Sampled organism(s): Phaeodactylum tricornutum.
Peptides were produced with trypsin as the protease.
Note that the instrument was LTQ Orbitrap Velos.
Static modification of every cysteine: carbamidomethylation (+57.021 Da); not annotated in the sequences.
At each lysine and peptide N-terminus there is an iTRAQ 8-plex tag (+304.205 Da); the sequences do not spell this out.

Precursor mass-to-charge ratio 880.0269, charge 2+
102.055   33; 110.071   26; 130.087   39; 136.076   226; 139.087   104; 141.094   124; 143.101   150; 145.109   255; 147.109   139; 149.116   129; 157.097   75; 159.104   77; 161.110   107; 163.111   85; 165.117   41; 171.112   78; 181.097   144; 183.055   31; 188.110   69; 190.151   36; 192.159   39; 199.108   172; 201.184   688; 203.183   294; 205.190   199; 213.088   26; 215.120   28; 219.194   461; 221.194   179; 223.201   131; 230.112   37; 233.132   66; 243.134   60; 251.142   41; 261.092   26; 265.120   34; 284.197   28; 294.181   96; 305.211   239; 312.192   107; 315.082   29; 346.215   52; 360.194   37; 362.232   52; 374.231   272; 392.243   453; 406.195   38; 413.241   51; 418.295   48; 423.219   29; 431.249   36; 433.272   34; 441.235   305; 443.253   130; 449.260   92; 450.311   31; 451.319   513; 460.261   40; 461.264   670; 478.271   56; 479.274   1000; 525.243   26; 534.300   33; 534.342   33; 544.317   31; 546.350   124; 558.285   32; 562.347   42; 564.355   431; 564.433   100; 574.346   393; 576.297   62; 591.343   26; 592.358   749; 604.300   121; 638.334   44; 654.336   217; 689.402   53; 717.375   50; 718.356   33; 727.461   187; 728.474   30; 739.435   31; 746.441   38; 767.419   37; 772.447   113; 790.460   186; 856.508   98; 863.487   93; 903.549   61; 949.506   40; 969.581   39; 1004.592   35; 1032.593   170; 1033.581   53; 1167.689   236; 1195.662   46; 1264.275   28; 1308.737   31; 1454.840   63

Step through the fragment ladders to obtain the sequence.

The precursor sits at m/z 880.0269 with charge 2+, so the neutral mass is 1758.039 Da.

y series, read from the C-terminus, beginning at water plus a proton (19.018):
y1 451.319: +432.301 = K(+304.21)
y3 727.461: +276.142 = a gap that may be L/I + Y (this step gives no order)
y4 856.508: +129.047 = E
y5 969.581: +113.073 = L/I
y7 1167.689: +198.108 = a gap that may be P + T (this step gives no order)
What remains between the final y ion and the whole peptide (MH+)? 591.36 = a gap that may be M + R, after taking off the terminal +304.21 (this step gives no order)

b-ion ladder, read starting at the N-terminus, from a single proton (1.007):
b1 392.243: +391.236 = S with the terminal +304.21
b2 479.274: +87.031 = S
b3 592.358: +113.084 = L/I
b4 689.402: +97.044 = P
b5 790.460: +101.058 = T
b6 903.549: +113.089 = L/I
b7 1032.593: +129.044 = E
b8 1195.662: +163.069 = Y
b9 1308.737: +113.075 = L/I
How far from the last b ion to MH+ minus water? 432.30 = K(+304.21)

Match = SSIPTIEYLK, mass (calc.) = 1758.039 Da. These steps cannot tell L from I.

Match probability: 99%
Fragment matches: immonium E (102.06), immonium Y (136.08), internal PT-CO (171.11), internal PT-H2O (181.10), internal PT (199.11), internal IE (243.13), internal IPT-H2O (294.18), intact tag (305.21), internal IPT (312.19), b1 (392.24), internal IEY (406.20), internal PTIE (441.24), y1 (451.32), b2-H2O (461.26), b2 (479.27), a3 (564.36), b3-H2O (574.35), b3 (592.36), internal PTIEY (604.30), b4 (689.40), internal PTIEYL (717.38), y3 (727.46), b5-H2O (772.45), b5 (790.46), y4 (856.51), b6 (903.55), y5 (969.58), a7 (1004.59), b7 (1032.59), y7 (1167.69), b8 (1195.66), b9 (1308.74)